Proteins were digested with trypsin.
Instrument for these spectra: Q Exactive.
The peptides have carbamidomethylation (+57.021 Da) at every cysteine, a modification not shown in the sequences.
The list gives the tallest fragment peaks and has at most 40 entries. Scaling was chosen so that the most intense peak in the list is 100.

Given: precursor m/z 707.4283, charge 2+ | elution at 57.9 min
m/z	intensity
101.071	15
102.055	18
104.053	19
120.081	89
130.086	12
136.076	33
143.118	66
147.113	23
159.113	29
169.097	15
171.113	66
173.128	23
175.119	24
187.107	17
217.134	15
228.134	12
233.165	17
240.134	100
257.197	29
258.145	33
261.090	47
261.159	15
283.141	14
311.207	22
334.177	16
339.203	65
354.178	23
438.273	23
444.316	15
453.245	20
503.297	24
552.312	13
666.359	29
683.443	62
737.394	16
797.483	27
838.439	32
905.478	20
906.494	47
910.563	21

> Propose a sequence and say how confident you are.
1) AVSVFLNPAAVVVK - 99%

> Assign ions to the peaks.
  147.113 y(1)
  444.316 y(4)
  683.443 y(7)
  797.483 y(8)
  910.563 y(9)
  171.113 b(2)
  258.145 b(3)
  130.086 y(1)-NH3
  240.134 b(3)-H2O
  339.203 b(4)-H2O
  143.118 a(2)
  159.113 int(VS-CO)
  169.097 int(PA)
  187.107 int(VS)
  228.134 int(LN)
  233.165 int(FL-CO)
  261.159 int(FL)
  283.141 int(NPA)
  334.177 int(SVF)
  354.178 int(NPAA)
  438.273 int(PAAVV)
  120.081 immonium F